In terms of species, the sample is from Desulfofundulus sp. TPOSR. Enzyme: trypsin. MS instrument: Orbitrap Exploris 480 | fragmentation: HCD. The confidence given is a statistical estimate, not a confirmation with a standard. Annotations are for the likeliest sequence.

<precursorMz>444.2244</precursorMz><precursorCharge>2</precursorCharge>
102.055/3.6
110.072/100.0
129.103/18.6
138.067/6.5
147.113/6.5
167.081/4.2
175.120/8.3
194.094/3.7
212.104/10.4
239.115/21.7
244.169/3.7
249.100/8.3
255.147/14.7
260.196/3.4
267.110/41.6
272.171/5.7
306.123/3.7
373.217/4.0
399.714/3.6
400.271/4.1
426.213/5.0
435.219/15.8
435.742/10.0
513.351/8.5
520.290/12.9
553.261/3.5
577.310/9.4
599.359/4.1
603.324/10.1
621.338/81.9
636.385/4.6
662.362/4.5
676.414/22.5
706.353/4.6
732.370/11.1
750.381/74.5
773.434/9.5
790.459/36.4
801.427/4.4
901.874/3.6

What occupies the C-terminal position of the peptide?
Arginine, i.e. R.

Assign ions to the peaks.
{"y1 +R": 175.120, "y2 +P": 272.171, "y3 +T": 373.217, "y4 +F": 520.290, "y5 +T": 621.338, "y6 +E": 750.381, "b2 +HE": 267.110, "y2-NH3": 255.147, "y5-H2O": 603.324, "y6-H2O": 732.370, "b2-H2O": 249.100, "a2": 239.115, "precursor-H2O++": 435.219, "immonium E": 102.055, "immonium H": 110.072}

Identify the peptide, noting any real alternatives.
- HETFTPR	0.99

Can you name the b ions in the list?
b2.

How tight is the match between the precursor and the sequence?
Computed m/z 444.2221, giving +5.1 ppm error.

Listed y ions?
y1, y2, y3, y4, y5 and y6.